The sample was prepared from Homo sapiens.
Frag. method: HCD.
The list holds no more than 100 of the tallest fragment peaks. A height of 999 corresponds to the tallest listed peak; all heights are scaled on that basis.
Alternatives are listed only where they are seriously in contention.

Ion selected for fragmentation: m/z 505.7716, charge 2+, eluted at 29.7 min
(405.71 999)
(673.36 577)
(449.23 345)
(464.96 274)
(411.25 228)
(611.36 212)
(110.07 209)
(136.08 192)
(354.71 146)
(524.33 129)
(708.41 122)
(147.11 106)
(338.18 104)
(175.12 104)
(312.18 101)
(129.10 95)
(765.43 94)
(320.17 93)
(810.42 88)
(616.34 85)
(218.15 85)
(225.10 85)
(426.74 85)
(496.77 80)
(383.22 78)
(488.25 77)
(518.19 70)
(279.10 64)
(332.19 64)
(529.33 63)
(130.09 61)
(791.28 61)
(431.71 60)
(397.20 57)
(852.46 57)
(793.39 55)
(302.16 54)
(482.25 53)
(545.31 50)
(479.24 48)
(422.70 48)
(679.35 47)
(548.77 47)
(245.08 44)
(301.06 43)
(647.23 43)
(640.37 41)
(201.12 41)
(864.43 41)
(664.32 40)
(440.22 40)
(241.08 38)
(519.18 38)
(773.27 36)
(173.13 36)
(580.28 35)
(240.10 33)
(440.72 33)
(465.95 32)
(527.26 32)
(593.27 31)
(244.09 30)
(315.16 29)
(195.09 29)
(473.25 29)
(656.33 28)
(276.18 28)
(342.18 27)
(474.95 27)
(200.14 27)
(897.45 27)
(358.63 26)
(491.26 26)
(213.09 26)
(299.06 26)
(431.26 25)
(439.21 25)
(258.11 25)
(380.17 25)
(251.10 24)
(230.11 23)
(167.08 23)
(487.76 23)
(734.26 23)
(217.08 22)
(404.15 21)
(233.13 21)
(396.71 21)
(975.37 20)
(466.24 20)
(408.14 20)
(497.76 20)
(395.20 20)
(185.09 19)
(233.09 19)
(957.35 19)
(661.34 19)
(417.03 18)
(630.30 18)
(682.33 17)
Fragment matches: 110.07 immonium H | 129.10 y_1-H2O | 130.09 y_1-NH3 | 147.11 y_1 | 173.13 a_2 | 195.09 HG internal | 200.14 y_2-H2O | 201.12 b_2 | 218.15 y_2 | 225.10 SH internal | 315.16 y_3-NH3 | 320.17 b_3-H2O | 332.19 y_3 | 338.18 b_3 | 342.18 GANV internal | 380.17 HGAN internal | 395.20 b_4 | 397.20 b_8²⁺ | 405.71 y_8²⁺ | 431.26 y_4 | 440.22 y_9-H2O²⁺ | 440.72 y_9-NH3²⁺ | 449.23 y_9²⁺ | 466.24 b_5 | 496.77 p-H2O²⁺ | 545.31 y_5 | 580.28 b_6 | 616.34 y_6 | 656.33 y_7-NH3 | 661.34 b_7-H2O | 673.36 y_7 | 679.35 b_7 | 793.39 b_8 | 810.42 y_8 | 864.43 b_9 | 897.45 y_9
Peptide call: LSHGANVNAK (0.99)
Mods: none
Molecular formula: C42H71N15O14
Bond coverage: 9 of 9
Protein match: Protein phosphatase 1 regulatory inhibitor subunit 16B (PPP1R16B, Q96T49)
Taxon: Homo sapiens
Observed mass: 1009.529 Da
Stretches of unproven order: none